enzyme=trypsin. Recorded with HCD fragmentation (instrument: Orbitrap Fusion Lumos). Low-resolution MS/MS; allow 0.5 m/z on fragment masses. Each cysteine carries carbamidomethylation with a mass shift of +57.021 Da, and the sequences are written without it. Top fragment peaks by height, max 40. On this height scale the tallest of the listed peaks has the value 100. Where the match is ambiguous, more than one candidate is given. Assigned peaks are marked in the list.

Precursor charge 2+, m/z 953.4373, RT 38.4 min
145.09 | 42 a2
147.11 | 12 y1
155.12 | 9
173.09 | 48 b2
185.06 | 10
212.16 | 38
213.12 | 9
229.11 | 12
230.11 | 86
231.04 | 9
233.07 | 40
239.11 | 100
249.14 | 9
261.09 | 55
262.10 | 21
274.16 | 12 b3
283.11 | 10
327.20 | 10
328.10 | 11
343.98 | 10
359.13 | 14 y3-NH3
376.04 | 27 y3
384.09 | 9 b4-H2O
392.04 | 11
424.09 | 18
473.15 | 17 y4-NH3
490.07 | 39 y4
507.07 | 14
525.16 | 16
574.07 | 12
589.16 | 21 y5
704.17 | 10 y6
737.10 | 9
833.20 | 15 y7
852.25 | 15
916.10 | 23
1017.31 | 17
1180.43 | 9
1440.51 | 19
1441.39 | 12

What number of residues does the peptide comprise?
Peptide length = 16 residues.

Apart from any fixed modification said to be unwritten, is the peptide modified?
Yes. To be listed: oxidation on M9.

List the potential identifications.
#1 TATKPYYTM[Oxidation]EDVNNDK (confidence 99%)